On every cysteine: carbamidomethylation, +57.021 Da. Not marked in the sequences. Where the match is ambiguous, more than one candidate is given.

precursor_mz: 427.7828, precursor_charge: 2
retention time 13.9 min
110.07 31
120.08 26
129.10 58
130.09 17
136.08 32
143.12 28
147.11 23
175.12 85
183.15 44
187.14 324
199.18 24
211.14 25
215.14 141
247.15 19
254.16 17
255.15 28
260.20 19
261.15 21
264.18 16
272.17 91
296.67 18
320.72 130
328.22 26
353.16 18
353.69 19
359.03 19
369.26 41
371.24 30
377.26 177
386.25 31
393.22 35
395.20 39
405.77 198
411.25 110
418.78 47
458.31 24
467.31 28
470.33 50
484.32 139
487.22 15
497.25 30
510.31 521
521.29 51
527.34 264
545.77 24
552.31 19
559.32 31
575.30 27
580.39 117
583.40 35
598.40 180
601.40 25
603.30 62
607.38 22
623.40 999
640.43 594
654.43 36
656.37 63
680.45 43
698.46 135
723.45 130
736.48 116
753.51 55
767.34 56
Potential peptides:
- TLVRIPR | 0.80
- something unlisted | 0.20
Precursor neutral mass: 853.551 Da
Peak identities:
175.12 → y1
183.15 → int IP-CO
187.14 → a2
211.14 → int IP
215.14 → b2
254.16 → y2-H2O
255.15 → y2-NH3
272.17 → y2
320.72 → y5^2
369.26 → int LVR
377.26 → y6^2
418.78 → parent-H2O^2
623.40 → y5-NH3
640.43 → y5
680.45 → b6
736.48 → y6-NH3
753.51 → y6

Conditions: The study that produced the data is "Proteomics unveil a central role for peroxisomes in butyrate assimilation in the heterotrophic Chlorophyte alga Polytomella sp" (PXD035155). The biological material was derived from Polytomella sp. SAG 198.80. The sample: strain: SAG 198.80; material: cells; medium: HAP medium with acetate (1 gC/L); time: exponential growth phase. The digestion used trypsin. Acquisition instrument: Q Exactive HF.